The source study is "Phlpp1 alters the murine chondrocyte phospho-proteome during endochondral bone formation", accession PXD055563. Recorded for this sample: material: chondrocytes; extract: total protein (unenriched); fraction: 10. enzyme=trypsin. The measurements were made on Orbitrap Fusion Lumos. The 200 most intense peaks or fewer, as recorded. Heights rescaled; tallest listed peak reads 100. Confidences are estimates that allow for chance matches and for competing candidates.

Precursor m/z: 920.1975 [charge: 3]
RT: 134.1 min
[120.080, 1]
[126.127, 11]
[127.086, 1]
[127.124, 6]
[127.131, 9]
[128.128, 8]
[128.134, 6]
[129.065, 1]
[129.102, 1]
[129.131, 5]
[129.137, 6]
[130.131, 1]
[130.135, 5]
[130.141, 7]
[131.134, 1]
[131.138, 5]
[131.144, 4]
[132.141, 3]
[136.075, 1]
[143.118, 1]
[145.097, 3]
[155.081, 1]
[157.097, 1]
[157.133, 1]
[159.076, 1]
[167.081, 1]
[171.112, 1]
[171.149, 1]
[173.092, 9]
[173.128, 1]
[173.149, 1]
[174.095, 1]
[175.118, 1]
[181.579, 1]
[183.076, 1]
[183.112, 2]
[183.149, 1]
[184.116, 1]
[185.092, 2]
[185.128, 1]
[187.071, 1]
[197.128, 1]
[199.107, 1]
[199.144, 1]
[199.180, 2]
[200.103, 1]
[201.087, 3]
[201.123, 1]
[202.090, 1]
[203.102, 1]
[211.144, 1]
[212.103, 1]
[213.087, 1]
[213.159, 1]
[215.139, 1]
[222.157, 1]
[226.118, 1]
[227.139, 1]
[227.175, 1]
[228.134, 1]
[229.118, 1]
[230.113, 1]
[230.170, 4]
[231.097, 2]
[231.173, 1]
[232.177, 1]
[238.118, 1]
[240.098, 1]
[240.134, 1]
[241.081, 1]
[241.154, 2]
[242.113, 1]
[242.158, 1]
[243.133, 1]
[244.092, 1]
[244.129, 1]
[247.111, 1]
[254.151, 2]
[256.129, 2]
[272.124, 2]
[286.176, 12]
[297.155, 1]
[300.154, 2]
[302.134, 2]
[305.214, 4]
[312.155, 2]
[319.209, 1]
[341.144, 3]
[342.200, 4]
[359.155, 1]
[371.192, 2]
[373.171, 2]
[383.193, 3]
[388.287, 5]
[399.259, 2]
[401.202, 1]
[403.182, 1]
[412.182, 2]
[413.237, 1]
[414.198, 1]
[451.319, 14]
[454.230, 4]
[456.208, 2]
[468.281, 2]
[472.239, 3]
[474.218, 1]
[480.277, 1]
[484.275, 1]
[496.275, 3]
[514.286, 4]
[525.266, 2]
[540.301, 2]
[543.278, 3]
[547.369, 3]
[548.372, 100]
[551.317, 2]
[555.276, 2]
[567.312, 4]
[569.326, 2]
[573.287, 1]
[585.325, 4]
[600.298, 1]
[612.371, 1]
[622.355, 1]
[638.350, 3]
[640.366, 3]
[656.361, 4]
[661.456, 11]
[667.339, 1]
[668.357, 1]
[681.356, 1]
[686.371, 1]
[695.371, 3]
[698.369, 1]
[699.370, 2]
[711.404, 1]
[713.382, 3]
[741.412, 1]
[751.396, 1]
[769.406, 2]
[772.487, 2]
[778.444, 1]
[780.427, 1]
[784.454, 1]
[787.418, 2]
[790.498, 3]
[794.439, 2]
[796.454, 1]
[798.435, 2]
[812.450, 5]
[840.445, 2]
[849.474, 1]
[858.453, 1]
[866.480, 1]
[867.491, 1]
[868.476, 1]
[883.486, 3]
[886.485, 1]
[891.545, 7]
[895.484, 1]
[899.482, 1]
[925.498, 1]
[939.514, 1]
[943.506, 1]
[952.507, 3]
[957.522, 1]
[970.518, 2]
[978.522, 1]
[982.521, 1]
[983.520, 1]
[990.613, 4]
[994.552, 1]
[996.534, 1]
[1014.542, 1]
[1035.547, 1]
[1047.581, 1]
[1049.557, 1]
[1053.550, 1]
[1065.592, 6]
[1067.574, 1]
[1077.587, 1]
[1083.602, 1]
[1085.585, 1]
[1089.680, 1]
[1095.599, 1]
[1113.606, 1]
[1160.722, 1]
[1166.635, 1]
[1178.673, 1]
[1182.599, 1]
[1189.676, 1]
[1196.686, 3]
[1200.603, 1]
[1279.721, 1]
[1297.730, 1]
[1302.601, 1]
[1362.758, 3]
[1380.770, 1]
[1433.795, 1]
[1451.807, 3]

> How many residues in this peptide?
It contains 25 residues.

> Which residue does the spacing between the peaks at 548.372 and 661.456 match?
Gap: 113.084 | Match: leucine or isoleucine (L/I) | Residue mass: 113.084

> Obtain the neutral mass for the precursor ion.
In daltons, 2757.571, from (m/z − 1.00728) × 3.

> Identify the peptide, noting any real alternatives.
TALLDAAGVASLLTTAEAVVTEIPK[TMTpro] [confident]

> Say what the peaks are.
451.319 = y(1) +K[TMTpro], 548.372 = y(2) +P, 661.456 = y(3) +I, 790.498 = y(4) +E, 891.545 = y(5) +T, 990.613 = y(6) +V, 1089.680 = y(7) +V, 1160.722 = y(8) +A, 173.092 = b(2) +TA, 286.176 = b(3) +L, 399.259 = b(4) +L, 514.286 = b(5) +D, 585.325 = b(6) +A, 656.361 = b(7) +A, 713.382 = b(8) +G, 812.450 = b(9) +V, 883.486 = b(10) +A, 970.518 = b(11) +S, 1083.602 = b(12) +L, 1196.686 = b(13) +L, 1297.730 = b(14) +T, 772.487 = y(4)-H2O, 155.081 = b(2)-H2O, 496.275 = b(5)-H2O, 567.312 = b(6)-H2O, 638.350 = b(7)-H2O, 695.371 = b(8)-H2O, 794.439 = b(9)-H2O, 952.507 = b(11)-H2O, 1065.592 = b(12)-H2O, 1178.673 = b(13)-H2O, 1279.721 = b(14)-H2O, 1380.770 = b(15)-H2O, 1451.807 = b(16)-H2O, 145.097 = a(2), 784.454 = a(9), 129.065 = internal-AG, 129.102 = internal-GV-CO, 143.118 = internal-VA-CO, 157.097 = internal-GV, 157.133 = internal-AL-CO, 159.076 = internal-AS, 171.112 = internal-VA, 171.149 = internal-VV-CO, 173.128 = internal-SL-CO, 183.076 = internal-AE-H2O, 183.112 = internal-SL-H2O, 183.149 = internal-IP-CO, 185.092 = internal-TT-H2O, 185.128 = internal-AL, 187.071 = internal-DA, 197.128 = internal-LT-H2O, 199.144 = internal-VV, 199.180 = internal-LL-CO, 200.103 = internal-AAG, 201.087 = internal-AE, 201.123 = internal-SL, 203.102 = internal-TT, 211.144 = internal-IP, 213.087 = internal-TE-H2O, 215.139 = internal-LT, 227.175 = internal-LL, 228.134 = internal-AGV, 229.118 = internal-LD, 231.097 = internal-TE, 243.133 = internal-EI, 272.124 = internal-AEA, 300.154 = internal-LDA, 302.134 = internal-TAE, 342.200 = internal-LLD, 371.192 = internal-LDAA, 373.171 = internal-TAEA, 403.182 = internal-TTAE, 413.237 = internal-ALLD, 305.214 = intact tag, 126.127 = tag reporter, 127.124 = tag reporter, 127.131 = tag reporter, 128.128 = tag reporter, 128.134 = tag reporter, 129.131 = tag reporter, 129.137 = tag reporter, 130.131 = tag reporter, 130.135 = tag reporter, 130.141 = tag reporter, 131.134 = tag reporter, 131.138 = tag reporter, 131.144 = tag reporter, 132.141 = tag reporter, 174.095 = b(2) isotope, 184.116 = internal-SL-H2O isotope, 202.090 = internal-AE isotope

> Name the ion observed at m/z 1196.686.
m/z 1196.686 is due to b(13), that is, the first 13 residues (TALLDAAGVASLL), charge 1+.

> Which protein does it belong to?
60 kDa heat shock protein, mitochondrial (Hspd1, P63038), residues 527 to 551.

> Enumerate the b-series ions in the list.
b2, b3, b4, b5, b6, b7, b8, b9, b10, b11, b12, b13 and b14.

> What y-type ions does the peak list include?
y1, y2, y3, y4, y5, y6, y7 and y8.